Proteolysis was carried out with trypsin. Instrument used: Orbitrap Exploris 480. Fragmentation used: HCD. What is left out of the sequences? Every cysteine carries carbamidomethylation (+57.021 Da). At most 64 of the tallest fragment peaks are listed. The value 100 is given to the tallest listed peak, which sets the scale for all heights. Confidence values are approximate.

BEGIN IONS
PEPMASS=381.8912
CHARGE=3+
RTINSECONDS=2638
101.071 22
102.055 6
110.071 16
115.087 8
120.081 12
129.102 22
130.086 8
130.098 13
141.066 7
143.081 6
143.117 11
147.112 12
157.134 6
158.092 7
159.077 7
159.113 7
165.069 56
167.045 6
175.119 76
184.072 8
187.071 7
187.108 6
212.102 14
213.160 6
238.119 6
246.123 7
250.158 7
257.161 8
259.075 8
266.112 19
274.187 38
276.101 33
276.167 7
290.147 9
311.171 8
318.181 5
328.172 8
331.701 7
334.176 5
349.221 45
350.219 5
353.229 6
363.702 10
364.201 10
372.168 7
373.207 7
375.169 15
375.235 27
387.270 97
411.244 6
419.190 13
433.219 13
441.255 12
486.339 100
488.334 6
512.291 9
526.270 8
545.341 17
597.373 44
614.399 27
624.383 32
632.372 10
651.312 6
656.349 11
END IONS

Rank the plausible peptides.
RNGIASGIVTR [0.99]

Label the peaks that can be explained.
175.12,y1
375.24,y3
545.34,y5
441.26,b4
656.35,b7
632.37,y6
512.29,b5
328.17,b3
158.09,y1-NH3
276.17,y2

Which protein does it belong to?
Ribosomal protein L11 methyltransferase (prmA, Q1ME53, Rhizobium johnstonii), residues 196 to 206; the same sequence is also encoded elsewhere (other genes: 1).

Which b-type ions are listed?
b3, b4, b5 and b7.